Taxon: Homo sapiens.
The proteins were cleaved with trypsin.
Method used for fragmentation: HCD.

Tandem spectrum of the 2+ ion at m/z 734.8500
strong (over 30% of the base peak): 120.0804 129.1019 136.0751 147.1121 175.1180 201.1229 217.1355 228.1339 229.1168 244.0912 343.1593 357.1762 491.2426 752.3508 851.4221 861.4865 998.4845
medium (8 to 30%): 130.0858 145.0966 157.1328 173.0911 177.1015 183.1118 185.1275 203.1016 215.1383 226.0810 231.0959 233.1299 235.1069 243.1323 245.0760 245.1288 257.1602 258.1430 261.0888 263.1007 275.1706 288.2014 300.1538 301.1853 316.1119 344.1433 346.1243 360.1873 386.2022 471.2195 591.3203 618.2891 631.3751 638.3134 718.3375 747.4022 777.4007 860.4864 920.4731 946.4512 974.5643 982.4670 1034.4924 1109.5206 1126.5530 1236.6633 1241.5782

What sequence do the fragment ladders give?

Precursor: m/z 734.8500; charge: 2+; neutral mass: 1467.685 Da.

Beginning at water plus a proton (19.018), read the y ions from the C-terminus:
y1 147.1121: +128.0943 = K
y2 275.1706: +128.0585 = Q
y4 491.2426: +216.0720 = tentatively D + T, or E + S, order unknown
y5 638.3134: +147.0708 = F
y6 752.3508: +114.0374 = N
y7 851.4221: +99.0713 = V
y8 998.4845: +147.0624 = F
y9 1126.5530: +128.0685 = Q
y10 1241.5782: +115.0252 = D
Spacing between the final y ion and MH+: 227.11 = tentatively L/I + N, or Q + V, order unknown

b series, N-terminal residue first, counted from a proton (1.007):
b2 228.1339: +227.1266 = tentatively A + R, or L/I + N, or Q + V, order unknown
b3 343.1593: +115.0254 = D
b4 471.2195: +128.0602 = Q
b5 618.2891: +147.0696 = F

The steps fix [227.1266]DQFVNF[216.0720]QK, where a mass stands for residues that they leave open.

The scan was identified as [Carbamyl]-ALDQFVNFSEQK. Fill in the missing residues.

227.1266 Da is [Carbamyl]-AL, whose residues add up to 227.127.
216.0720 Da is SE, whose residues add up to 216.075.
Peptide mass: 1467.699 Da (calculated).

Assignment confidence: near certain, 99%
Peak assignments: 752.35: y6 | 851.42: y7 | 120.08: imm F | 491.24: y4 | 998.48: y8 | 244.09: int. DQ | 129.10: y1-H2O | 228.13: b2 | 147.11: y1 | 201.12: int. LD-CO | 357.18: int. LDQ | 229.12: int. LD | 343.16: b3 | 1241.58: y10 | 618.29: b5 | 638.31: y5 | 258.14: y2-NH3 | 275.17: y2 | 1109.52: y9-NH3 | 471.22: b4 | 386.20: y3-H2O | 130.09: y1-NH3 | 1126.55: y9 | 257.16: y2-H2O | 235.11: int. FS